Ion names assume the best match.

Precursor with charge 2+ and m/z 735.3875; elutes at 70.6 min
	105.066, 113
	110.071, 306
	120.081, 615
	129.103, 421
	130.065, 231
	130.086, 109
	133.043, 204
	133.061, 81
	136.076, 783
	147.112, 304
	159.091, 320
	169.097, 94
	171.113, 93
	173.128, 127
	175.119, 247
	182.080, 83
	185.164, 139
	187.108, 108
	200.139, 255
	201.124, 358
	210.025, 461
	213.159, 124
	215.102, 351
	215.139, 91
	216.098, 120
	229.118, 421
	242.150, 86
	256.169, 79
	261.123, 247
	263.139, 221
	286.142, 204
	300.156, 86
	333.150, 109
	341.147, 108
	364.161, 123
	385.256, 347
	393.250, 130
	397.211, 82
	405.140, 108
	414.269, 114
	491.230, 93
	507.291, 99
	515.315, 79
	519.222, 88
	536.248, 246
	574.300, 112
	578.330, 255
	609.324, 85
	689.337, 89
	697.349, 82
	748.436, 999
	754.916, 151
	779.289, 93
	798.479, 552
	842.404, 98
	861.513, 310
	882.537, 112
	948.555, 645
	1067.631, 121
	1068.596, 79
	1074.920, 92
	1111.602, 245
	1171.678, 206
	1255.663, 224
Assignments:
  120.081 F immonium
  129.103 y1-H2O
  130.086 y1-NH3
  136.076 Y immonium
  147.112 y1
  187.108 a2
  215.102 b2
  242.150 int GIA
  341.147 b4-H2O
  393.250 y3
  507.291 y4
  578.330 y5
  748.436 y7
  861.513 y8
  948.555 y9
  1111.602 y10
  1255.663 y12
Putative peptide: VDGSYSIGIANFVK [confident]
Molecular formula: C67H104N16O21; Theoretical neutral mass: 1468.7562 Da; Error: +2.9 ppm; Matched intensity: 42%; Bonds covered: 9 of 13; Termini: one end was not made by the enzyme; Residues the ladder does not order: V1-D2, G3-S4, G8-I9, F12-V13

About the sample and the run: The sample was sourced from Homo sapiens. Proteins were cut into peptides with trypsin. The peptide ions were fragmented by HCD; the mass spectrometer was Q Exactive HF.